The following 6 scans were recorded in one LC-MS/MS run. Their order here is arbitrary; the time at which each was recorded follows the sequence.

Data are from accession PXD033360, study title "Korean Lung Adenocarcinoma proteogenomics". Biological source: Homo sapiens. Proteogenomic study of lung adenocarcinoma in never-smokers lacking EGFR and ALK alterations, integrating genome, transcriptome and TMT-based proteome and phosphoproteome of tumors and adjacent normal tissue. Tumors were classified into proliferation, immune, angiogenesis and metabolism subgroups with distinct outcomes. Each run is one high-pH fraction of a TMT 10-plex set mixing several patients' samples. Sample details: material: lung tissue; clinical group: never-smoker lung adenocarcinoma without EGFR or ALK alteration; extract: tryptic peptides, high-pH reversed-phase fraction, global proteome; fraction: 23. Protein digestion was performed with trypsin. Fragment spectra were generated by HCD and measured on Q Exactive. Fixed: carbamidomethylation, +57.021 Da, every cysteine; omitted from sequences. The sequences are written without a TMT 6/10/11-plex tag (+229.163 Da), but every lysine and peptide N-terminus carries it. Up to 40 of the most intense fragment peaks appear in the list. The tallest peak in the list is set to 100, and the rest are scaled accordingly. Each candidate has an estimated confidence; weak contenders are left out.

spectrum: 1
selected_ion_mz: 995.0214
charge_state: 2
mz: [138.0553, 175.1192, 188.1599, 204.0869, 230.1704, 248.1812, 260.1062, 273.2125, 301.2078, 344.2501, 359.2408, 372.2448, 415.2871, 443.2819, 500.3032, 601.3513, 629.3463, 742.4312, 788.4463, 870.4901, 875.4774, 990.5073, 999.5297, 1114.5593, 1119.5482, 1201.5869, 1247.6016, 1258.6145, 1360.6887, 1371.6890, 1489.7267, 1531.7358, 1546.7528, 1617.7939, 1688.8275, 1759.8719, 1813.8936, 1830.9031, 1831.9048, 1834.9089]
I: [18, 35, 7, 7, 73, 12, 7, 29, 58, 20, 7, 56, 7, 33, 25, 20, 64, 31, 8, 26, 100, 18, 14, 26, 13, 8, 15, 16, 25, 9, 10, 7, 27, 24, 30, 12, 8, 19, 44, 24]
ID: AAAGELQEDSGLCVLAR (99%)
Labelled peaks: 175.12 -> y1, 359.24 -> y3, 788.45 -> y7, 875.48 -> y8, 990.51 -> y9, 1119.55 -> y10, 1247.60 -> y11, 1360.69 -> y12, 1489.73 -> y13, 1546.75 -> y14, 1617.79 -> y15, 1688.83 -> y16, 301.21 -> b1, 372.24 -> b2, 443.28 -> b3, 500.30 -> b4, 629.35 -> b5, 742.43 -> b6, 870.49 -> b7, 999.53 -> b8, 1114.56 -> b9, 1201.59 -> b10, 1258.61 -> b11, 1371.69 -> b12, 1531.74 -> b13, 273.21 -> a1, 344.25 -> a2, 415.29 -> a3, 601.35 -> a5, 260.11 -> internal-CV, 230.17 -> intact tag
RT: 147.0 min

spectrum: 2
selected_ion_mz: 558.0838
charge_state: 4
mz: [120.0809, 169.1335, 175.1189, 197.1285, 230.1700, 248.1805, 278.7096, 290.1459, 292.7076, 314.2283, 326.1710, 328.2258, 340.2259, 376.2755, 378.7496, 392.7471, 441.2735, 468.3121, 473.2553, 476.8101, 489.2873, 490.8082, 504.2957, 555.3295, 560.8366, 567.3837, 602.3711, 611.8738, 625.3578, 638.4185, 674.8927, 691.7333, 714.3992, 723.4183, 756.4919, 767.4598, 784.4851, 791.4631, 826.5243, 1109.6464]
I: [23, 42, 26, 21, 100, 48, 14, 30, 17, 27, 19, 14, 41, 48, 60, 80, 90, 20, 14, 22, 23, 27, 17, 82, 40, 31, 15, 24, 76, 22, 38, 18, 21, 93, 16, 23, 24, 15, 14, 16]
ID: RVVAEPVELAQEFRK (99%)
Labelled peaks: 376.28 -> y1, 340.23 -> y3++, 504.30 -> y6++, 560.84 -> y7++, 625.36 -> y8++, 674.89 -> y9++, 723.42 -> y10++, 292.71 -> b3++, 328.23 -> b4++, 784.49 -> b5, 392.75 -> b5++, 441.27 -> b6++, 490.81 -> b7++, 1109.65 -> b8, 555.33 -> b8++, 611.87 -> b9++, 791.46 -> y4-NH3, 468.31 -> b2-NH3, 567.38 -> b3-NH3, 638.42 -> b4-NH3, 767.46 -> b5-NH3, 756.49 -> a5, 169.13 -> internal-PV-CO, 197.13 -> internal-PV, 326.17 -> internal-EPV, 120.08 -> immonium F, 230.17 -> intact tag
RT: 137.0 min

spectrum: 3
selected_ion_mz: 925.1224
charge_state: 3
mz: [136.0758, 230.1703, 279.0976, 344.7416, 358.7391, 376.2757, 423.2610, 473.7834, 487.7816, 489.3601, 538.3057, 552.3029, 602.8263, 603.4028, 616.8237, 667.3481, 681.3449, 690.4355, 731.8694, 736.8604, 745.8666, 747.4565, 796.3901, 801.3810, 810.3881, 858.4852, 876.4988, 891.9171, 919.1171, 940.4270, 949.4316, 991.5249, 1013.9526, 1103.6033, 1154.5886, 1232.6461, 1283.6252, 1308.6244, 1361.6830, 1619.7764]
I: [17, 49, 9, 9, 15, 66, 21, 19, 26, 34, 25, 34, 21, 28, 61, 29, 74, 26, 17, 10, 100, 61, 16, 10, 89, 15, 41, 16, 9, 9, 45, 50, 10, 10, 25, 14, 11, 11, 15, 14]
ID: KEEEEEEEEYDEGSNLK (99%)
Labelled peaks: 376.28 -> y1, 489.36 -> y2, 603.40 -> y3, 690.44 -> y4, 747.46 -> y5, 876.50 -> y6, 991.52 -> y7, 1154.59 -> y8, 1283.63 -> y9, 358.74 -> b2++, 423.26 -> b3++, 487.78 -> b4++, 1103.60 -> b5, 552.30 -> b5++, 1232.65 -> b6, 616.82 -> b6++, 1361.68 -> b7, 681.34 -> b7++, 745.87 -> b8++, 1619.78 -> b9, 810.39 -> b9++, 891.92 -> b10++, 949.43 -> b11++, 1013.95 -> b12++, 858.49 -> y6-H2O, 736.86 -> b8-H2O++, 801.38 -> b9-H2O++, 940.43 -> b11-H2O++, 919.12 -> precursor-H2O+++, 279.10 -> internal-YD, 136.08 -> immonium Y, 230.17 -> intact tag
RT: 116.0 min

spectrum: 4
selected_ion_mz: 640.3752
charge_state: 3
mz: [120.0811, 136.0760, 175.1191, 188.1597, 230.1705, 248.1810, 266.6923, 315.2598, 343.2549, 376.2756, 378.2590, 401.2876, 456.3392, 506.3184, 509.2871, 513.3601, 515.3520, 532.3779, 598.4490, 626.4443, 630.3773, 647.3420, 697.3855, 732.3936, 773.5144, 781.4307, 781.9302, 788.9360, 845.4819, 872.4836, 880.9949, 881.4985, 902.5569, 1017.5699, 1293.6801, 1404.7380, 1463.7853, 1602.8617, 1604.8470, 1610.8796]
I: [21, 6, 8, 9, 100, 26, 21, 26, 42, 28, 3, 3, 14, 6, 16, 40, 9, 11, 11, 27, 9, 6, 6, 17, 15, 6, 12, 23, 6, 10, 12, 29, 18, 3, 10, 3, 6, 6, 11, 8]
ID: LLGIFEQNQDRK (99%)
Labelled peaks: 376.28 -> y1, 532.38 -> y2, 266.69 -> y2++, 1017.57 -> y6, 509.29 -> y6++, 1293.68 -> y8, 647.34 -> y8++, 1463.79 -> y10, 732.39 -> y10++, 788.94 -> y11++, 343.25 -> b1, 456.34 -> b2, 513.36 -> b3, 626.44 -> b4, 773.51 -> b5, 902.56 -> b6, 515.35 -> y2-NH3, 630.38 -> y3-NH3, 872.48 -> y5-NH3, 315.26 -> a1, 598.45 -> a4, 120.08 -> immonium F, 230.17 -> intact tag
RT: 151.4 min

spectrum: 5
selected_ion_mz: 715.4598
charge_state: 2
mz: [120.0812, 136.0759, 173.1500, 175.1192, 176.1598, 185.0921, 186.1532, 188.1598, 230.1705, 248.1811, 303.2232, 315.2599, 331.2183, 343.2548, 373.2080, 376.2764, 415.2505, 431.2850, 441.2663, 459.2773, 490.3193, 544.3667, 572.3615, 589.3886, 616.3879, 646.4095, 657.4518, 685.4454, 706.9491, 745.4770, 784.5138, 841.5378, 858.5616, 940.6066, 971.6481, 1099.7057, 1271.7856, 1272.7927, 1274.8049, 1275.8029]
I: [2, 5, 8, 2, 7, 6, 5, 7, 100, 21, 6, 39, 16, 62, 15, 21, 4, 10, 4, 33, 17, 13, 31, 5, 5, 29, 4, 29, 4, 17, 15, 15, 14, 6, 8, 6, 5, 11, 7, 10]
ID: TQILVGVNK (99%)
Labelled peaks: 376.28 -> y1, 490.32 -> y2, 589.39 -> y3, 646.41 -> y4, 745.48 -> y5, 858.56 -> y6, 971.65 -> y7, 1099.71 -> y8, 331.22 -> b1, 459.28 -> b2, 572.36 -> b3, 685.45 -> b4, 784.51 -> b5, 841.54 -> b6, 940.61 -> b7, 441.27 -> b2-H2O, 303.22 -> a1, 431.29 -> a2, 544.37 -> a3, 657.45 -> a4, 706.95 -> precursor-NH3++, 230.17 -> intact tag
RT: 136.3 min

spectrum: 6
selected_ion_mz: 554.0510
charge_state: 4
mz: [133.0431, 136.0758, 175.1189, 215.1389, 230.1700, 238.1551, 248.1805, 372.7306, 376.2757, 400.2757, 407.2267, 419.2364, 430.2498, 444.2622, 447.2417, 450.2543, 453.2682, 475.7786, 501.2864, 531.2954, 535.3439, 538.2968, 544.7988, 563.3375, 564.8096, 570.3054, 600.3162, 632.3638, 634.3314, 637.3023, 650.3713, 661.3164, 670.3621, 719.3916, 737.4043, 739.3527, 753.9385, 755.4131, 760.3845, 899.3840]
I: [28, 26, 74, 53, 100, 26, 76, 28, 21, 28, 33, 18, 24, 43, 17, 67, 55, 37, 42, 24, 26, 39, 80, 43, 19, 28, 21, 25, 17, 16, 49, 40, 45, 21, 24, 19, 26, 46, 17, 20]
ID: YGISSM(+15.99)IQSQEKPDR (90%)
Labelled peaks: 175.12 -> y1, 372.73 -> y4++, 501.29 -> y6++, 544.80 -> y7++, 450.25 -> b2, 563.34 -> b3, 650.37 -> b4, 737.40 -> b5, 600.32 -> y8-NH3++, 632.36 -> b4-H2O, 719.39 -> b5-H2O, 535.34 -> a3, 136.08 -> immonium Y, 230.17 -> intact tag
RT: 95.9 min